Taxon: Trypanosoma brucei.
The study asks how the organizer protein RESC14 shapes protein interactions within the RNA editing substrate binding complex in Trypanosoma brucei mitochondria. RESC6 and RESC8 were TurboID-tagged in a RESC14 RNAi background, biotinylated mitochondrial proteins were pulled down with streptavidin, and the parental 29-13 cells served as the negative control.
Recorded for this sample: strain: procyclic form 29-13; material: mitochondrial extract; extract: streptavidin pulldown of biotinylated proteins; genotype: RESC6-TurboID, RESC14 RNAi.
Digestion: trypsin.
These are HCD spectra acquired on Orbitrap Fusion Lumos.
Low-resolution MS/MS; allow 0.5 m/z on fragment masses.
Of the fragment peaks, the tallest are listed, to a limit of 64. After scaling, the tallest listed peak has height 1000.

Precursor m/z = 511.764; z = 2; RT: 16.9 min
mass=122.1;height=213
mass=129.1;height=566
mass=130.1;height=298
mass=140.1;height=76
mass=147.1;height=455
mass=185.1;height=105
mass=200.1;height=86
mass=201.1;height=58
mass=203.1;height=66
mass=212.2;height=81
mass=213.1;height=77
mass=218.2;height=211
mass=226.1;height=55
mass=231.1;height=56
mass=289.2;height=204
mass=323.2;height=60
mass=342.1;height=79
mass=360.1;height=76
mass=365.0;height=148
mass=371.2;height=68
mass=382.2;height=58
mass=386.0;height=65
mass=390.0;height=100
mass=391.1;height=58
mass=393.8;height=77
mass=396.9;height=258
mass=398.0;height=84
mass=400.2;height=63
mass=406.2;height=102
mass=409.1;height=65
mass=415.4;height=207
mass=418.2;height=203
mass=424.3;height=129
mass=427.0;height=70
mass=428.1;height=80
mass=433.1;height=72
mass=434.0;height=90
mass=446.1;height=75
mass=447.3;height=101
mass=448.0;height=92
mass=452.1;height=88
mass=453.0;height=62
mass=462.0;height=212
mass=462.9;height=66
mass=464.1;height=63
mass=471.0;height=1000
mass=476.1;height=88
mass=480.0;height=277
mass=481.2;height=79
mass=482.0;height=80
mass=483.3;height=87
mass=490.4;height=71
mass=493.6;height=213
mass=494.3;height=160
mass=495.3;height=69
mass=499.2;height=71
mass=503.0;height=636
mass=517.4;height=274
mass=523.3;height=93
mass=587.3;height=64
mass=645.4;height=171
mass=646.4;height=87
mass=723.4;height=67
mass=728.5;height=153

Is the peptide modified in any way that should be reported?
Yes. Modification list: oxidation on M3.

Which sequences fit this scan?
ETM(ox)KVEAAK - confident, 99%

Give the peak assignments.
503.0 = precursor-H2O^2+, 129.1 = y1-H2O, 147.1 = y1, 517.4 = y5, 396.9 = y7^2+, 218.2 = y2, 289.2 = y3, 418.2 = y4, 645.4 = y6, 447.3 = y8^2+, 646.4 = y6 iso1, 200.1 = y2-H2O, 360.1 = b3-H2O, 499.2 = y5-H2O, 203.1 = a2, 587.3 = b5-H2O, 400.2 = y4-H2O, 323.2 = y6^2+, 231.1 = b2

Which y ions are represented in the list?
y1, y2, y3, y4, y5, y6, y7 and y8.

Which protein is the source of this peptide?
thioredoxin-dependent peroxiredoxin (Tb08.26N11.460, D6XKT6), residues 211 to 219.